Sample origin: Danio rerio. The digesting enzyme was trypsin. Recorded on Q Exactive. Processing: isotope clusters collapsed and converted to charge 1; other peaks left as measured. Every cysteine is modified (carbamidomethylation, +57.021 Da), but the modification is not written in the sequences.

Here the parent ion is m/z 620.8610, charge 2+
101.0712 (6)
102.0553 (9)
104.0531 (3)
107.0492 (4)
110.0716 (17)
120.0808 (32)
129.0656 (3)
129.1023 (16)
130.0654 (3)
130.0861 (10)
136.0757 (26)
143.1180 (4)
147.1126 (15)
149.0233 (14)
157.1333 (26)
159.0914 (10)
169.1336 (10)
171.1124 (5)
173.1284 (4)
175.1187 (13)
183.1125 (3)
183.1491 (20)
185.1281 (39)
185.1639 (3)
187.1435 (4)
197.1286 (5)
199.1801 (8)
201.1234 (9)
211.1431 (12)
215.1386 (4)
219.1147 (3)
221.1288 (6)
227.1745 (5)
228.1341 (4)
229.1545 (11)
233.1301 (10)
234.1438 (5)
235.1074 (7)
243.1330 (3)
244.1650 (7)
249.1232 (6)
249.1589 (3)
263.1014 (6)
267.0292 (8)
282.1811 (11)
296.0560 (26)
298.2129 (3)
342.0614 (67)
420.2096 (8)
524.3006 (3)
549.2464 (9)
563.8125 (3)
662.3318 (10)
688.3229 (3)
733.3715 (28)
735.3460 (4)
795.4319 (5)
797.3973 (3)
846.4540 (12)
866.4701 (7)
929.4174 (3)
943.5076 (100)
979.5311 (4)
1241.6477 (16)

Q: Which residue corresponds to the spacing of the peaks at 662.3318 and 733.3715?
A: Difference 71.0397, in line with alanine (A) (residue mass 71.0371).

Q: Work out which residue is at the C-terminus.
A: K = lysine.

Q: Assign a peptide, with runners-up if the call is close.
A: ALIPLALEGTDK, probability 99%

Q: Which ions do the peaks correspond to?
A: immonium E (102.0553) | y1-H2O+ (129.1023) | y1-NH3+ (130.0861) | y1+ (147.1126) | a2+ (157.1333) | b2+ (185.1281) | internal-PLA (282.1811) | b3+ (298.2129) | y4+ (420.2096) | y5+ (549.2464) | y6+ (662.3318) | y7+ (733.3715) | y8+ (846.4540) | y9+ (943.5076)